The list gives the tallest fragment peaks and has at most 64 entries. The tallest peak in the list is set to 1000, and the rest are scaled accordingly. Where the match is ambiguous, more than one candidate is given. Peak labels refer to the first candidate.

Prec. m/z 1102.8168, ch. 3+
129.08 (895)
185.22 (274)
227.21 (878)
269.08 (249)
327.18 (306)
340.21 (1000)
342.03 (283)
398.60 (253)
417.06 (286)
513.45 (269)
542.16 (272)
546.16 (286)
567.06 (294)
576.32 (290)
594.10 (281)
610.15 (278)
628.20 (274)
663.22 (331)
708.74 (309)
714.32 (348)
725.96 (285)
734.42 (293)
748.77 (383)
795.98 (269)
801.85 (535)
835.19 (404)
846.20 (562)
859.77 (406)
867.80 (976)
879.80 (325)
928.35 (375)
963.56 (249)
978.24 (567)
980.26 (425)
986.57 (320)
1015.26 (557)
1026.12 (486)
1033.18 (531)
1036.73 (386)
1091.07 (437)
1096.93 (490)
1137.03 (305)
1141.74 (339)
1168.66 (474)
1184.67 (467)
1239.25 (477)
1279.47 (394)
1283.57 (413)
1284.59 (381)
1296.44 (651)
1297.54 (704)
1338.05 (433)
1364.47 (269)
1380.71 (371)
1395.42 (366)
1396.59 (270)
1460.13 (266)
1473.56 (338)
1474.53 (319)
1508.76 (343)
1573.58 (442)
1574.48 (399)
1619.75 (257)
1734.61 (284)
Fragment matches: 269.08 -> b3-H2O, 576.32 -> y5, 610.15 -> b6-H2O, 628.20 -> b6, 663.22 -> y6, 734.42 -> y7, 835.19 -> b15++, 867.80 -> y16++, 978.24 -> y9, 1096.93 -> prec-H2O+++, 1239.25 -> y11, 1283.57 -> y23++, 1296.44 -> y12, 1395.42 -> y13, 1396.59 -> y13 iso1, 1473.56 -> b13, 1474.53 -> b13 iso1, 1508.76 -> y14, 1734.61 -> y16
Assignment: ASKPEDIEEEDDDVPELVGNFDEASKNEAN[+0.9840], 0.55; or ASKPEDIEEEDDDVPELVGNFDEASKN[+0.9840]EAN, 0.40
From protein: Transcription factor BTF3 homolog 4 (btf3l4, Q4KLF5); Position in protein: 129-158

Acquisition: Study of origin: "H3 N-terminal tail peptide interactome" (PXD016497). Origin (species): Xenopus laevis. The sample: material: egg extract; extract: biotinylated H3.3 N-terminal tail peptide pull-down, streptavidin beads. Proteolysis: trypsin. The measurements used Orbitrap Fusion as the mass spectrometer and HCD for fragmentation. Low-resolution MS/MS; allow 0.5 m/z on fragment masses.